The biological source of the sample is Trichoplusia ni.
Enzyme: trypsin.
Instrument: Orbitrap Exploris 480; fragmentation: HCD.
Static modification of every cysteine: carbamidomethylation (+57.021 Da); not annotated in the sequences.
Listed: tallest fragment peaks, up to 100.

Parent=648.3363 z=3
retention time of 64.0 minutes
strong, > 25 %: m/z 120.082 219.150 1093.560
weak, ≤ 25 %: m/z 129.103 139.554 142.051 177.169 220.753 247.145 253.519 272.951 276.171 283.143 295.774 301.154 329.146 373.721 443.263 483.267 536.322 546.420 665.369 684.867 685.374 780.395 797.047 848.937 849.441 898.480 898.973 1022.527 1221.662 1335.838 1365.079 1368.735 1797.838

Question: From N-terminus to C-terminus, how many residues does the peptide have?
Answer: 17 amino acid residues.

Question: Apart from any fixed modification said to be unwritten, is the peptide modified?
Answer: Yes, it has deamidation on N12.

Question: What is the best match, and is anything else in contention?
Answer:
1. FVGDGVFKAELN(+0.98)EFLTR (firm, 99%)

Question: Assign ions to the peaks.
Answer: 276.171 is y_2; 536.322 is y_4; 665.369 is y_5; 780.395 is y_6; 1022.527 is y_8; 1093.560 is y_9; 1221.662 is y_10; 1368.735 is y_11; 684.867 is y_11^2; 848.937 is y_15^2; 898.480 is y_16^2; 247.145 is b_2; 219.150 is a_2; 329.146 is internal-VGDG; 120.082 is imm(F); 685.374 is y_11^2 M+1; 849.441 is y_15^2 M+1

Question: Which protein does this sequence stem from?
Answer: 40S ribosomal protein S3 (LOC113506500, A0A7E5WWC3), residues 12 to 28; the same sequence is also encoded elsewhere (other genes: 1).

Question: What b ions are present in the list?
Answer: b2.

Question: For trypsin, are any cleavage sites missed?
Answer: 1; cleavage was missed after K8.

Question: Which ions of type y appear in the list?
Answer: y2, y4, y5, y6, y8, y9, y10, y11, y15 and y16.